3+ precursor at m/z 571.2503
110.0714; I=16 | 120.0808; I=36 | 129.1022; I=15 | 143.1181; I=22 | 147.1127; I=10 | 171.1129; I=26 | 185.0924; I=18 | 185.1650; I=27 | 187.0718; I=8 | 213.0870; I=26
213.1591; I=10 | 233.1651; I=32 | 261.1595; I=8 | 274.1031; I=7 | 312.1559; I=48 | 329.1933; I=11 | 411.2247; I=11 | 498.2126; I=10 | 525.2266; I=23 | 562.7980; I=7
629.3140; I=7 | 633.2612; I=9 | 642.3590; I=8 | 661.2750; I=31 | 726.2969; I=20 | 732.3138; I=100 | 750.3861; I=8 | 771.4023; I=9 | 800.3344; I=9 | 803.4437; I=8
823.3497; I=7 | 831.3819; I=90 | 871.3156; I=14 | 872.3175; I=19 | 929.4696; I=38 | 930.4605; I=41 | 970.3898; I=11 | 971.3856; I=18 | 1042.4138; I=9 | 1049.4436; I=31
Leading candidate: IFGESEPESHEQHW
Chance of being right: 75%
Close rivals: other (25%)
Fragment matches:
imm. H 110.0714
imm. F 120.0808
a2 233.1651
b2 261.1595
internal-GES 274.1031
y8++ 525.2266
y10++ 633.2612
y12++ 726.2969
y6 823.3497
y8 1049.4436

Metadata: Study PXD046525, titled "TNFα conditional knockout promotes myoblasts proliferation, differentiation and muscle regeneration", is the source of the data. The sample originates from Mus musculus. enzyme=trypsin. How were the spectra acquired? On Orbitrap Exploris 480, using HCD.